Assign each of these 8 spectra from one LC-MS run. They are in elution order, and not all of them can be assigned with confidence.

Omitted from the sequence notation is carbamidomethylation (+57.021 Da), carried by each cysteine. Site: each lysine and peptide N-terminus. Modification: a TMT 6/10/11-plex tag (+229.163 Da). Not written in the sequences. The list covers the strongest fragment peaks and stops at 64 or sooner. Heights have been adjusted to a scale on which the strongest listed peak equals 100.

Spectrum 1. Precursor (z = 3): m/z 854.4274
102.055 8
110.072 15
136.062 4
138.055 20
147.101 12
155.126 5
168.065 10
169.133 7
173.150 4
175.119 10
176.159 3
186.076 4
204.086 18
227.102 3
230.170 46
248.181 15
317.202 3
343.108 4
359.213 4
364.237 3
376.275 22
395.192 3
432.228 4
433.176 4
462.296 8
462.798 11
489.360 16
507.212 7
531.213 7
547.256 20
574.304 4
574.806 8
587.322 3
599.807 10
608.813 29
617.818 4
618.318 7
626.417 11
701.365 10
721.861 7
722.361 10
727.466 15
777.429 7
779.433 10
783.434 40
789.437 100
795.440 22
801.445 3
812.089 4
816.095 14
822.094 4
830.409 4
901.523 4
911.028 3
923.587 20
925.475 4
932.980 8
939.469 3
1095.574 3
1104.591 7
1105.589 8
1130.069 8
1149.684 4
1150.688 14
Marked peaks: {"376.275": "y(1)+", "489.360": "y(2)+", "626.417": "y(3)+", "727.466": "y(4)+", "364.237": "y(4)++", "923.587": "y(6)+", "462.296": "y(6)++", "1149.684": "y(8)+", "317.202": "b(1)+", "432.228": "b(2)+", "547.256": "b(3)+", "574.304": "b(7)-H3PO4++", "102.055": "imm. E", "110.072": "imm. H", "230.170": "cleaved tag"}
Interpretation: SDDSKSS[+79.9663]S[+79.9663]PEPVTHLK
ID confidence: 0.35
Close rivals: SDDSKS[+79.9663]SS[+79.9663]PEPVTHLK (prob. 0.25); SDDS[+79.9663]KSSS[+79.9663]PEPVTHLK (prob. 0.25)

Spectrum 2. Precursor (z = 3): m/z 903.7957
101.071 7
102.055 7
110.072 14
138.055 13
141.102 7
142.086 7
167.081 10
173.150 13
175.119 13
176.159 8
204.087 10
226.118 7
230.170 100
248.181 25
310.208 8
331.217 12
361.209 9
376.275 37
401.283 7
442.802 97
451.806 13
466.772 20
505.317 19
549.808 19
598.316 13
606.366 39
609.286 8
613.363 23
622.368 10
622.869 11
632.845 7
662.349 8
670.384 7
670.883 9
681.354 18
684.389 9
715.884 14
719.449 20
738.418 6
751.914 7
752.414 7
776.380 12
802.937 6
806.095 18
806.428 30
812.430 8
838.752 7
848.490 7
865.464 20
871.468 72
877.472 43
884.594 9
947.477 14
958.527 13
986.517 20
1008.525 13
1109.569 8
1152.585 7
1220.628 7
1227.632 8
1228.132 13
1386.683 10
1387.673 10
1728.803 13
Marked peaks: {"376.275": "y(1)+", "505.317": "y(2)+", "606.366": "y(3)+", "719.449": "y(4)+", "848.490": "y(5)+", "1008.525": "y(6)+", "1109.569": "y(7)+", "1386.683": "y(10)+", "331.217": "b(1)+", "401.283": "b(3)++", "662.349": "b(7)++", "884.594": "b(4)-H3PO4+", "442.802": "b(4)-H3PO4++", "613.363": "b(7)-H3PO4++", "670.384": "b(9)-H3PO4++", "751.914": "b(10)-H3PO4++", "102.055": "imm. E", "230.170": "cleaved tag", "670.883": "b(9)-H3PO4++ M+1", "752.414": "b(10)-H3PO4++ M+1"}
Interpretation: TIKT[+79.9663]PEDGGYTCEITEK
ID confidence: 0.99

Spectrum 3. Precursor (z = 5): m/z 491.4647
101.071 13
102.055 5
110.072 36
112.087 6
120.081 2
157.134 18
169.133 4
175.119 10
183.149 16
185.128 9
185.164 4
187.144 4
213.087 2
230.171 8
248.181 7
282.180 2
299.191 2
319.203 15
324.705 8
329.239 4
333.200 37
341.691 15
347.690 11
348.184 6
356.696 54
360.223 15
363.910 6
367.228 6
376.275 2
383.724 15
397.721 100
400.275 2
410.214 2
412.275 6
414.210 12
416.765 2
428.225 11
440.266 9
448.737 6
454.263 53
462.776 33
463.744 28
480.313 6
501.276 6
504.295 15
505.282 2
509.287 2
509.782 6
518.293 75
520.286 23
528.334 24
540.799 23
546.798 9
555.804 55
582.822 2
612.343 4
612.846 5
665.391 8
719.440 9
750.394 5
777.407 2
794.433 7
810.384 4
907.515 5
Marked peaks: {"175.119": "y(1)+", "329.239": "b(1)+", "400.275": "b(2)+", "528.334": "b(4)+", "665.391": "b(5)+", "333.200": "b(5)++", "794.433": "b(6)+", "397.721": "b(6)++", "907.515": "b(7)+", "454.263": "b(7)++", "518.293": "b(8)++", "428.225": "y(4)-H3PO4+", "356.696": "y(6)-H3PO4++", "414.210": "y(7)-H3PO4++", "463.744": "y(8)-H3PO4++", "520.286": "y(9)-H3PO4++", "555.804": "y(10)-H3PO4++", "612.343": "y(11)-H3PO4++", "509.287": "b(8)-H2O++", "509.782": "b(8)-NH3++", "157.134": "int(LA-CO)", "185.128": "int(LA)", "282.180": "int(PLA)", "101.071": "imm. Q", "102.055": "imm. E", "110.072": "imm. H", "112.087": "imm. R-NH3", "230.171": "cleaved tag", "612.846": "y(11)-H3PO4++ M+1"}
Interpretation: VAAGHELQPLAIVDQRPS[+79.9663]SR
ID confidence: 0.50
Close rivals: VAAGHELQPLAIVDQRPSS[+79.9663]R (prob. 0.50)

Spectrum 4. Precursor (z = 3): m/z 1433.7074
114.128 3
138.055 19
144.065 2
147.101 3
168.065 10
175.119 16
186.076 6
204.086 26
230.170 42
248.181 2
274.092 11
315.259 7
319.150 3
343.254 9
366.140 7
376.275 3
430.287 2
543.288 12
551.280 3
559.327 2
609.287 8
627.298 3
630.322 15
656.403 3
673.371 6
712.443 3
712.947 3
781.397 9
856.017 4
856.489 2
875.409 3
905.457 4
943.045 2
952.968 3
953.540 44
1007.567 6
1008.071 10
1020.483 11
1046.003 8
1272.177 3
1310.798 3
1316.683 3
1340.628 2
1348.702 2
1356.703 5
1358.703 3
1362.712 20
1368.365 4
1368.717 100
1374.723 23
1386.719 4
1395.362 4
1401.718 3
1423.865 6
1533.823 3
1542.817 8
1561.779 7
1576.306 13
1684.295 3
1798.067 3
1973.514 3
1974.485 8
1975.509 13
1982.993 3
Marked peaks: {"175.119": "y(1)+", "543.288": "y(5)+", "630.322": "y(6)+", "856.489": "y(8)+", "953.540": "y(9)+", "1310.798": "y(10)+", "1423.865": "y(11)+", "712.443": "y(11)++", "856.017": "y(14)++", "1798.067": "y(15)+", "943.045": "y(16)++", "1007.567": "y(17)++", "343.254": "b(1)+", "430.287": "b(2)+", "559.327": "b(3)+", "673.371": "b(4)+", "905.457": "b(6)-H3PO4+", "1020.483": "b(7)-H3PO4+", "315.259": "a(1)+", "230.170": "cleaved tag", "712.947": "y(11)++ M+1", "1008.071": "y(17)++ M+1"}
Interpretation: ISENYS[+79.9663]DKS[+79.9663]DVENADESSSSILKPLISPAAER
ID confidence: 0.90
Close rivals: ISENYS[+79.9663]DKSDVENADES[+79.9663]SSSILKPLISPAAER (prob. 0.05)

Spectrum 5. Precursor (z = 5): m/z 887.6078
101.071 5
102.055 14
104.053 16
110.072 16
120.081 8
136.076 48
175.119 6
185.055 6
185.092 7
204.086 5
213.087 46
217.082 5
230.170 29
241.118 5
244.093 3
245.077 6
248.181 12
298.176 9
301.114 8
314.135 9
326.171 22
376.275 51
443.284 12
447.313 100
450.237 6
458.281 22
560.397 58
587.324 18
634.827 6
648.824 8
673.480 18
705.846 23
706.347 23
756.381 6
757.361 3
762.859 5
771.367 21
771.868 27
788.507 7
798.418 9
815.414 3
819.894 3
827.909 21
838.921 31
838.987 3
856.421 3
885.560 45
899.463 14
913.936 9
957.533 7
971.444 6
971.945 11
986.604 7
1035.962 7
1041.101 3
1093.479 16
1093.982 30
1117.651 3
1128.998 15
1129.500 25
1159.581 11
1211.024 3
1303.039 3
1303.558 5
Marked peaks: {"376.275": "y(1)+", "447.313": "y(2)+", "560.397": "y(3)+", "673.480": "y(4)+", "788.507": "y(5)+", "885.560": "y(6)+", "443.284": "y(6)++", "986.604": "y(7)+", "1117.651": "y(8)+", "458.281": "b(2)+", "587.324": "b(3)+", "798.418": "b(5)+", "899.463": "b(6)+", "1159.581": "b(8)+", "648.824": "b(9)++", "705.846": "b(10)++", "771.367": "b(11)++", "827.909": "b(12)++", "856.421": "b(13)++", "913.936": "b(14)++", "971.444": "b(15)++", "1035.962": "b(16)++", "1093.479": "b(17)++", "1128.998": "b(18)++", "762.859": "b(11)-NH3++", "185.092": "int(PD-CO)", "213.087": "int(PD)", "217.082": "int(SE)", "244.093": "int(NE)", "245.077": "int(DE)", "301.114": "int(EGN)", "314.135": "int(TPD)", "326.171": "int(PDI)", "102.055": "imm. E", "104.053": "imm. M", "110.072": "imm. H", "136.076": "imm. Y", "230.170": "cleaved tag", "706.347": "b(10)++ M+1", "771.868": "b(11)++ M+1", "971.945": "b(15)++ M+1", "1093.982": "b(17)++ M+1", "1129.500": "b(18)++ M+1"}
Interpretation: IDEPNTPYHNMIGDDEDAY[+79.9663]SDSEGNEVMTPDILAK
ID confidence: 0.50
Close rivals: IDEPNTPYHNMIGDDEDAYSDS[+79.9663]EGNEVMTPDILAK (prob. 0.25); IDEPNTPYHNMIGDDEDAYS[+79.9663]DSEGNEVMTPDILAK (prob. 0.20)

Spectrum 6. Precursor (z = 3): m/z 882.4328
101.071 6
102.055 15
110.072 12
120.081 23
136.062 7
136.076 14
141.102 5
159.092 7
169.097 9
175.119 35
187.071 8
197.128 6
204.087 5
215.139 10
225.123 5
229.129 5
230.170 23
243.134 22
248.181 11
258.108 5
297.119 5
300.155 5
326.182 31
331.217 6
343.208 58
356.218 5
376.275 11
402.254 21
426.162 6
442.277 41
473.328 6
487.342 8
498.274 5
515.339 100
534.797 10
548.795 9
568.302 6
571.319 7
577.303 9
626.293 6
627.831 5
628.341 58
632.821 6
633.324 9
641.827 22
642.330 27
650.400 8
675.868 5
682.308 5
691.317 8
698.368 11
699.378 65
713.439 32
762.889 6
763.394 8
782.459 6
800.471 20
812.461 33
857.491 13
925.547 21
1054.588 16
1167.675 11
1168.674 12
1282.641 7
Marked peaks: {"175.119": "y(1)+", "343.208": "y(3)+", "442.277": "y(4)+", "571.319": "y(5)+", "628.341": "y(6)+", "699.378": "y(7)+", "812.461": "y(8)+", "925.547": "y(9)+", "1054.588": "y(10)+", "1167.675": "y(11)+", "331.217": "b(1)+", "402.254": "b(2)+", "515.339": "b(3)+", "713.439": "b(5)+", "800.471": "b(6)+", "857.491": "b(7)+", "229.129": "y(2)-NH3+", "326.182": "y(3)-NH3+", "782.459": "b(6)-H2O+", "487.342": "a(3)+", "141.102": "int(PA-CO)", "169.097": "int(PA)", "187.071": "int(GE)", "197.128": "int(VP)", "215.139": "int(EL-CO)", "225.123": "int(EL-H2O)", "243.134": "int(EL)", "258.108": "int(AGE)", "300.155": "int(GEL)", "356.218": "int(LEL)", "102.055": "imm. E", "230.170": "cleaved tag", "1168.674": "y(11)+ M+1"}
Interpretation: TALPTSGS[+79.9663]S[+79.9663]TGELELLAGEVPAR
ID confidence: 0.45
Close rivals: TALPTSGSS[+79.9663]T[+79.9663]GELELLAGEVPAR (prob. 0.30); TALPTSGS[+79.9663]ST[+79.9663]GELELLAGEVPAR (prob. 0.25)

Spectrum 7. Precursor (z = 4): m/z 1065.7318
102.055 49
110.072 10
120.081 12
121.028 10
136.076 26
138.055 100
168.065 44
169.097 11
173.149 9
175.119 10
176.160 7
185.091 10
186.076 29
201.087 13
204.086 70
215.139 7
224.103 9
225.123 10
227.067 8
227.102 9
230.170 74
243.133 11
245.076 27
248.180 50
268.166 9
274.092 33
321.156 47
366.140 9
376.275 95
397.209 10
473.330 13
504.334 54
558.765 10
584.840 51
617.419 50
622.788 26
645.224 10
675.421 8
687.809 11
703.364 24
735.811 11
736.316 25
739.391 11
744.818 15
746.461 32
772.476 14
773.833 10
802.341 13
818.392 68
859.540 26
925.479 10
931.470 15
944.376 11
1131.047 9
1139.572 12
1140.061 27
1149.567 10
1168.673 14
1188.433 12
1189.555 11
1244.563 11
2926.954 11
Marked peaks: {"376.275": "y(1)+", "504.334": "y(2)+", "617.419": "y(3)+", "746.461": "y(4)+", "859.540": "y(5)+", "703.364": "b(4)+", "818.392": "b(5)+", "931.470": "b(6)+", "1139.572": "y(19)-H3PO4++", "1244.563": "b(9)-H3PO4+", "397.209": "int(PEGL)", "645.224": "int(PPGS[+79.9663]PE)", "102.055": "imm. E", "230.170": "cleaved tag"}
Interpretation: VENMDIS[+79.9663]DEEDGGALPPGS[+79.9663]PEGLEEDEAELELQK
ID confidence: 0.90

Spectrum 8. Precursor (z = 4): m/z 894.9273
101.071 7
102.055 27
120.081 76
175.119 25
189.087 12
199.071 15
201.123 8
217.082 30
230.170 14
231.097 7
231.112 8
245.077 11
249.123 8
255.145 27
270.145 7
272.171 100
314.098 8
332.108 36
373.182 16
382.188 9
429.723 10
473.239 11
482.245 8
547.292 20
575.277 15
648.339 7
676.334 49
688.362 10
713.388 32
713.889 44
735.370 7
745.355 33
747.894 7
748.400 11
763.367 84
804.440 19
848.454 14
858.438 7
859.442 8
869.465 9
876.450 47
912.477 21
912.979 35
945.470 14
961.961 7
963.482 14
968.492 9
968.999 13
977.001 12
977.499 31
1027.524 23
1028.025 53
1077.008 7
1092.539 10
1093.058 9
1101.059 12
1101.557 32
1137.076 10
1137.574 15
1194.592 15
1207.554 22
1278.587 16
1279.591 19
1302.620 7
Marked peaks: {"175.119": "y(1)+", "272.171": "y(2)+", "575.277": "y(5)+", "688.362": "y(6)+", "713.388": "y(12)++", "547.292": "b(3)+", "676.334": "b(4)+", "763.367": "b(5)+", "876.450": "b(6)+", "963.482": "b(7)+", "1207.554": "b(9)+", "1278.587": "b(10)+", "255.145": "y(2)-NH3+", "912.477": "y(8)-H2O+", "747.894": "y(13)-H3PO4++", "804.440": "y(14)-H3PO4++", "977.001": "y(17)-H3PO4++", "1027.524": "y(18)-H3PO4++", "1101.059": "y(19)-H3PO4++", "745.355": "b(5)-H2O+", "858.438": "b(6)-H2O+", "945.470": "b(7)-H2O+", "648.339": "a(4)+", "735.370": "a(5)+", "848.454": "a(6)+", "189.087": "int(ES-CO)", "199.071": "int(ES-H2O)", "201.123": "int(SL)", "217.082": "int(ES)", "231.097": "int(TE)", "231.112": "int(FT-H2O)", "245.077": "int(ED)", "249.123": "int(FT)", "314.098": "int(SED-H2O)", "332.108": "int(SED)", "102.055": "imm. E", "120.081": "imm. F", "230.170": "cleaved tag", "713.889": "y(12)++ M+1", "748.400": "y(13)-H3PO4++ M+1", "1028.025": "y(18)-H3PO4++ M+1", "1279.591": "b(10)+ M+1"}
Interpretation: STEESLSEDAFTESELS[+79.9663]PIREELLSSEPR
ID confidence: 0.99

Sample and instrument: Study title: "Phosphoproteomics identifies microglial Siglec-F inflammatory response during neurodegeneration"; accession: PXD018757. Taxon: Mus musculus. Experimental condition: method: TMT labelled, phosphopeptide enrichment, LC-MS/MS. The digest was prepared with trypsin. For these spectra the fragmentation method was HCD.